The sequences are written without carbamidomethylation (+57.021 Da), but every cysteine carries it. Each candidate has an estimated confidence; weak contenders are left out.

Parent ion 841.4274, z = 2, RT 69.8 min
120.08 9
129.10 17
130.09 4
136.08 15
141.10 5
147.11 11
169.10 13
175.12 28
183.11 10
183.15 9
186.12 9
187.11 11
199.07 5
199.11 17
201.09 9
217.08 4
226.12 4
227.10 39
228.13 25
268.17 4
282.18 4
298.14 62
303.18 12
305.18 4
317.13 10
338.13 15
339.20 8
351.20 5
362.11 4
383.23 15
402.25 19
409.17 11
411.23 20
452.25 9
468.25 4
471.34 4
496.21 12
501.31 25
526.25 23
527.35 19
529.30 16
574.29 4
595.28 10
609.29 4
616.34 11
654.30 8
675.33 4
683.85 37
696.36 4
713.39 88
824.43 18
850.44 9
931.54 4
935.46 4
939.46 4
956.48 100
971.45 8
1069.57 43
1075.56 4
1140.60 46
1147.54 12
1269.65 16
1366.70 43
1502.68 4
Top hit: VSEPEAIDQPDVVQR
Conf.: 99%
Molecular formula: C71H116N20O27; Calculated monoisotopic mass: 1680.8319 Da; Mass error: +5.0 ppm; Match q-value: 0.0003; Protein's organism: Mus musculus; Residues the ladder does not order: V1-S2, D8-Q9
Identified fragments:
120.08 9 ?
129.10 17 ?
130.09 4 ?
136.08 15 ?
141.10 5 ?
147.11 11 ?
169.10 13 b2-H2O
175.12 28 y1
183.11 10 ?
183.15 9 ?
186.12 9 ?
187.11 11 b2
199.07 5 int(SE-H2O)
199.11 17 int(EP-CO)
201.09 9 int(EA)
217.08 4 int(SE)
226.12 4 int(QP)
227.10 39 int(EP)
228.13 25 int(VQ)
268.17 4 ?
282.18 4 ?
298.14 62 b3-H2O
303.18 12 y2
305.18 4 ?
317.13 10 ?
338.13 15 ?
339.20 8 ?
351.20 5 ?
362.11 4 ?
383.23 15 ?
402.25 19 y3
409.17 11 ?
411.23 20 int(PEAI)
452.25 9 ?
468.25 4 ?
471.34 4 ?
496.21 12 ?
501.31 25 y4
526.25 23 ?
527.35 19 ?
529.30 16 ?
574.29 4 ?
595.28 10 ?
609.29 4 ?
616.34 11 y5
654.30 8 ?
675.33 4 y12-NH3(2+)
683.85 37 y12(2+)
696.36 4 ?
713.39 88 y6
824.43 18 y7-NH3
850.44 9 ?
931.54 4 ?
935.46 4 ?
939.46 4 y8-NH3
956.48 100 y8
971.45 8 ?
1069.57 43 y9
1075.56 4 ?
1140.60 46 y10
1147.54 12 ?
1269.65 16 y11
1366.70 43 y12
1502.68 4 ?

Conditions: The material is from Mus musculus. Proteins were cut into peptides with trypsin. Which instrument and fragmentation? Q Exactive Plus and HCD.